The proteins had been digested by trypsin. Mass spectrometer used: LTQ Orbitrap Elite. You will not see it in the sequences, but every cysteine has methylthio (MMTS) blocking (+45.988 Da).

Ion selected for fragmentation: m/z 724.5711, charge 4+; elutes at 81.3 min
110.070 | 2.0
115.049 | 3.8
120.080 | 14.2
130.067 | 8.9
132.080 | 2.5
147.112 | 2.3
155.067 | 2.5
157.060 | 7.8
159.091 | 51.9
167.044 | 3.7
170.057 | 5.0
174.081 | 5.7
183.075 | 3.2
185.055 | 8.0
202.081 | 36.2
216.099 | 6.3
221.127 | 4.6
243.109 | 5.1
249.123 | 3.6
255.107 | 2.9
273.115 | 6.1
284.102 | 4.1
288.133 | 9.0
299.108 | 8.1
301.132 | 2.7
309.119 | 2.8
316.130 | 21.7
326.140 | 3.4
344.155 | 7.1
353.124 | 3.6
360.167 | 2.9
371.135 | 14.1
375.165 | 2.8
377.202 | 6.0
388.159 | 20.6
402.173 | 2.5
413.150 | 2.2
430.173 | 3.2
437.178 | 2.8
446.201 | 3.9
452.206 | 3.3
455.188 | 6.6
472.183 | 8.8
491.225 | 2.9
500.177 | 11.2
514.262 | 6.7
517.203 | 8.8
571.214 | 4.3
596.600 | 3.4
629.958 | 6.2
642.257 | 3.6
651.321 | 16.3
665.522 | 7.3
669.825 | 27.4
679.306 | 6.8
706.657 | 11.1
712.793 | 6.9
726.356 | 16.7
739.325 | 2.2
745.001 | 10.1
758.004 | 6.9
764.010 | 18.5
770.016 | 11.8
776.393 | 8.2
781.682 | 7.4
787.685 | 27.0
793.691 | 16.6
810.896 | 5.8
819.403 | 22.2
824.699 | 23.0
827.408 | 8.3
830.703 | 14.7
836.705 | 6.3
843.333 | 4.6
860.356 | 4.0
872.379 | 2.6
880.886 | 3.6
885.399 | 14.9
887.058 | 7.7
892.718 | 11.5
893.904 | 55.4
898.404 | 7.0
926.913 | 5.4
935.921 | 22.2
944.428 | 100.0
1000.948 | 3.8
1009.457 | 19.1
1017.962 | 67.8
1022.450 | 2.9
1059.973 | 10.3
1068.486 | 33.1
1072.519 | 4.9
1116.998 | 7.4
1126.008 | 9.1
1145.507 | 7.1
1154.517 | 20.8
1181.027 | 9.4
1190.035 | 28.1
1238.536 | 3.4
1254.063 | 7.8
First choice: SNWEAGN[+0.9840]TFTCSVLHEGLHNHHTEK - 0.90
Molecular formula: C123H179N37O41S2
Monoisotopic mass: 2894.2501 Da
Precursor error: +1.8 ppm
Matched intensity: 69%
Precursor neutral mass: 2894.255 Da
Residues the ladder does not order: S1-N2, S12-V13, H15-E16, G17-N20, T23-E24
Ions assigned: 147.112 y(1); 377.202 y(3); 514.262 y(4); 651.321 y(5); 1072.519 y(9); 669.825 y(11)(2+); 726.356 y(12)(2+); 819.403 y(14)(2+); 893.904 y(15)(2+); 944.428 y(16)(2+); 629.958 y(16)(3+); 1017.962 y(17)(2+); 1068.486 y(18)(2+); 1126.008 y(19)(2+); 1154.517 y(20)(2+); 770.016 y(20)(3+); 1190.035 y(21)(2+); 793.691 y(21)(3+); 836.705 y(22)(3+); 202.081 b(2); 388.159 b(3); 517.203 b(4); 130.067 y(2)-NH3(2+); 249.123 y(4)-NH3(2+); 885.399 y(7)-NH3; 810.896 y(14)-NH3(2+); 935.921 y(16)-NH3(2+); 1009.457 y(17)-NH3(2+); 1059.973 y(18)-NH3(2+); 1116.998 y(19)-H2O(2+); 1145.507 y(20)-H2O(2+); 1181.027 y(21)-H2O(2+); 185.055 b(2)-NH3; 371.135 b(3)-NH3; 500.177 b(4)-NH3; 571.214 b(5)-NH3; 843.333 b(8)-H2O; 360.167 a(3); 288.133 internal WE-CO; 316.130 internal WE; 430.173 internal NWE; 110.070 imm. H; 120.080 imm. F; 159.091 imm. W